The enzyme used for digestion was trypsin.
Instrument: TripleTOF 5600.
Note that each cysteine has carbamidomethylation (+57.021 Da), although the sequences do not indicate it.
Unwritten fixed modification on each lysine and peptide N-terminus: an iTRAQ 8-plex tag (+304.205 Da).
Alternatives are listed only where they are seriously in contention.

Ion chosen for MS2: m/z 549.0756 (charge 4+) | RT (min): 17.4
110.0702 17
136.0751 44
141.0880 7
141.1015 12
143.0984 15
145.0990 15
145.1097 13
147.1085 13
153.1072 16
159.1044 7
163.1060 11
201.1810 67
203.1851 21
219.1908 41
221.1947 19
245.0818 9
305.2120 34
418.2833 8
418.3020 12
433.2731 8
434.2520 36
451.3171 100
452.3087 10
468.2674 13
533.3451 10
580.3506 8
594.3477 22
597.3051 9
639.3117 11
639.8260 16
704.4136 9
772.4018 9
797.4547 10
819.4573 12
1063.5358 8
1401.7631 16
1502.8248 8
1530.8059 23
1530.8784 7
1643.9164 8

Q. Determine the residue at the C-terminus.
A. It is lysine (K).

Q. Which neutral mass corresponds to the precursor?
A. M = (m/z − 1.00728) × 4 = 2192.273 Da.

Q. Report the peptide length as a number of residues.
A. Number of residues: 11.

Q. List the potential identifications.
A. EYTGKVDELVK - almost certain, 99%

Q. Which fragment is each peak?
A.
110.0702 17 unassigned
136.0751 44 immonium Y
141.0880 7 unassigned
141.1015 12 unassigned
143.0984 15 unassigned
145.0990 15 unassigned
145.1097 13 unassigned
147.1085 13 unassigned
153.1072 16 unassigned
159.1044 7 unassigned
163.1060 11 unassigned
201.1810 67 unassigned
203.1851 21 unassigned
219.1908 41 unassigned
221.1947 19 unassigned
245.0818 9 unassigned
305.2120 34 tag ion
418.2833 8 unassigned
418.3020 12 unassigned
433.2731 8 unassigned
434.2520 36 b1
451.3171 100 y1
452.3087 10 unassigned
468.2674 13 unassigned
533.3451 10 unassigned
580.3506 8 unassigned
594.3477 22 b5++
597.3051 9 unassigned
639.3117 11 unassigned
639.8260 16 unassigned
704.4136 9 unassigned
772.4018 9 unassigned
797.4547 10 unassigned
819.4573 12 unassigned
1063.5358 8 unassigned
1401.7631 16 b7
1502.8248 8 a8
1530.8059 23 b8
1530.8784 7 unassigned
1643.9164 8 b9

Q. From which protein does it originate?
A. Clathrin heavy chain (Ahy_A07g031850, A0A445C5B9), residues 1619 to 1629; it is shared, with other genes numbering 2.

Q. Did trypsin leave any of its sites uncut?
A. 1 missed: after K5.

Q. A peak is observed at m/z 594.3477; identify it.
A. m/z 594.3477 is labelled b5++, which refers to the first 5 residues (EYTGK), charge 2+.

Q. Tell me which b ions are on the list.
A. b1, b5, b7, b8 and b9.